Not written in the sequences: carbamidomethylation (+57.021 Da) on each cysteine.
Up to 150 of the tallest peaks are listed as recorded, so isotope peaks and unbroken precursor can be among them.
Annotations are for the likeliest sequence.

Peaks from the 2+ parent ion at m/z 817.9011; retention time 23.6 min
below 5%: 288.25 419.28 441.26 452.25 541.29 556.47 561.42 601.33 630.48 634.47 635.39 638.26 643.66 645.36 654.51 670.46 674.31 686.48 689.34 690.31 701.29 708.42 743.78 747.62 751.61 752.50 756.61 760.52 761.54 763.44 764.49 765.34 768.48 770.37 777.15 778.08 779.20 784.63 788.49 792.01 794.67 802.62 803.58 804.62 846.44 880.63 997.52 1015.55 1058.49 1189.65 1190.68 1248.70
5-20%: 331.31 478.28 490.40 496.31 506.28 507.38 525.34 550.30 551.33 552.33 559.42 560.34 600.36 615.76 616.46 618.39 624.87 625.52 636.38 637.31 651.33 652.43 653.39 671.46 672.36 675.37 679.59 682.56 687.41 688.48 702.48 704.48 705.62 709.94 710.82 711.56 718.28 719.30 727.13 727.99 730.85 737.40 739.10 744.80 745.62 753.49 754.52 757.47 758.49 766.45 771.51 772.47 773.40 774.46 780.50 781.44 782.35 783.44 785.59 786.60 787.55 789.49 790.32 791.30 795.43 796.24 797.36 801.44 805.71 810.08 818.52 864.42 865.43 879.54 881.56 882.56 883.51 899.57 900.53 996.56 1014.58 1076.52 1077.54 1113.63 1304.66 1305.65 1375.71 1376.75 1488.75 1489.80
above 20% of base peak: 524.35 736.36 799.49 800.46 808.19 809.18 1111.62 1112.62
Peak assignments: 809.18 -> precursor-H2O++; 1111.62 -> y10; 1112.62 -> y10 iso1; 524.35 -> b5; 736.36 -> b7; 1076.52 -> b10; 559.42 -> y5; 624.87 -> y11++; 771.51 -> y7; 864.42 -> b8; 882.56 -> y8-NH3; 688.48 -> b13++; 899.57 -> y8; 1304.66 -> b12; 506.28 -> b5-H2O; 1488.75 -> b14; 772.47 -> y7 iso1; 1077.54 -> b10 iso1; 496.31 -> a5; 1305.65 -> b12 iso1; 1375.71 -> b13; 789.49 -> y14++; 739.10 -> y13++; 1489.80 -> b14 iso1; 331.31 -> y3; 883.51 -> y8-NH3 iso1; 1376.75 -> b13 iso1; 753.49 -> y7-H2O; 737.40 -> b7 iso1; 881.56 -> y8-H2O; 525.34 -> b5 iso1; 900.53 -> y8 iso1; 865.43 -> b8 iso1; 1014.58 -> y9; 996.56 -> y9-H2O; 560.34 -> y5 iso1; 507.38 -> b5-H2O iso1; 1189.65 -> b11; 1015.55 -> y9 iso1; 1058.49 -> b10-H2O; 846.44 -> b8-H2O; 1248.70 -> y11; 708.42 -> a7
Sequence: GTLDHPDQPDLDAIK 0.99
Chemical formula: C70H111N19O26; Calculated mass: 1633.7948 Da; Bonds covered: 12 of 14; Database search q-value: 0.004; From protein: CUGBP Elav-like family member 1 (CELF1, Q92879); Residues: 3-17; Species: Homo sapiens; Residues whose order the peaks leave open: L3-D4, P9-D10

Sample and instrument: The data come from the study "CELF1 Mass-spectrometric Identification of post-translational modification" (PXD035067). Organism of origin: Homo sapiens. GFP-trap immunoprecipitation of GFP-CELF1, SDS-PAGE gel excision (50-120 kDa), trypsin or chymotrypsin digestion; nano-LC C18 45 min gradient, Orbitrap Fusion Lumos DDA top 30, CID ion trap MS/MS; Mascot search with phospho and GlyGly modifications. The sample: strain: MCF-10A; material: cells, GFP-CELF1 immunoprecipitate gel band; genotype: overexpression of GFP-tagged wild-type CELF1; extract: trypsin digest. Digestion of the proteins employed trypsin. Run on Orbitrap Fusion Lumos, fragmented with CID. Low-resolution MS/MS; allow 0.5 m/z on fragment masses.